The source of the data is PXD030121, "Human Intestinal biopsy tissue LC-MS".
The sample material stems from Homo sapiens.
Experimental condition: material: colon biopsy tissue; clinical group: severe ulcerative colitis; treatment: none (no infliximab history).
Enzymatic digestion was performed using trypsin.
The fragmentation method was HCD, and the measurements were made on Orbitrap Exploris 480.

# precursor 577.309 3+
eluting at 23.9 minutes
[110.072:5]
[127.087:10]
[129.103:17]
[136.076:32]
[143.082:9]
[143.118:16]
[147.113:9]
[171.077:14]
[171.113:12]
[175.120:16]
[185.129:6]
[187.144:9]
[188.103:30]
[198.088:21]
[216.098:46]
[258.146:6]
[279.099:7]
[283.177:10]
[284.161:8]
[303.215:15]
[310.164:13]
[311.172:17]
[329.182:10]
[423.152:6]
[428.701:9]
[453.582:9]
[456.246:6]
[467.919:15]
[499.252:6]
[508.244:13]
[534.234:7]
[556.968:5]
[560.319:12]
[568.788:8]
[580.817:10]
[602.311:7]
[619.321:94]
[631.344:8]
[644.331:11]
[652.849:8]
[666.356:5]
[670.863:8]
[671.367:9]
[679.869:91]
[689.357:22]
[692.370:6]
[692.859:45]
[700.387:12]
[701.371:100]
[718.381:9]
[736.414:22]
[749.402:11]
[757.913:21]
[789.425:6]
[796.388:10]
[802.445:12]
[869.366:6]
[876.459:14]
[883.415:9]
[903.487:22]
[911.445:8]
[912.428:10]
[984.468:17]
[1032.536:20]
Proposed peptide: NTLPTK[+43.0058]ETIEQEKR
Assignment confidence: likely
Precursor neutral mass: 1728.905 Da
What each peak is: {"175.120": "y1", "303.215": "y2", "560.319": "y4", "689.357": "y5", "802.445": "y6", "903.487": "y7", "1032.536": "y8", "602.311": "y9++", "652.849": "y10++", "701.371": "y11++", "467.919": "y11+++", "757.913": "y12++", "216.098": "b2", "329.182": "b3", "644.331": "y10-NH3++", "692.370": "y11-H2O++", "692.859": "y11-NH3++", "749.402": "y12-NH3++", "198.088": "b2-H2O", "311.172": "b3-H2O", "911.445": "b8-NH3", "188.103": "a2", "258.146": "int. EK", "499.252": "int. PTK[+43.0058]E"}